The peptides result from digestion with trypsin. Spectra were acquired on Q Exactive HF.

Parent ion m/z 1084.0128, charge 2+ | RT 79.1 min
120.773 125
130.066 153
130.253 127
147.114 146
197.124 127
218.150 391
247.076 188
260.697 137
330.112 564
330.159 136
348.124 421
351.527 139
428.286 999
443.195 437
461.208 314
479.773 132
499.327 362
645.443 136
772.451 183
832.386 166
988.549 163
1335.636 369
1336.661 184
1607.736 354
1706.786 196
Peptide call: DMTIVSNASC(+57.02)TTNC(+57.02)LAPIAK (prob. 0.99)
Elemental formula: C88H151N25O32S3
Monoisotopic mass: 2166.0119 Da
Matched intensity: 68%
Bond coverage: 9 of 19
Measured neutral mass: 2166.011 Da
Order taken from the database: D1-M2, V5-A8, S9-N13, C14-L15, P17-I18
Assignments: y1 (147.114), y2 (218.150), b2 (247.076), b3-H2O (330.112), b3 (348.124), y4 (428.286), b4-H2O (443.195), b4 (461.208), y5 (499.327), y7 (772.451), b8 (832.386), y12 (1335.636)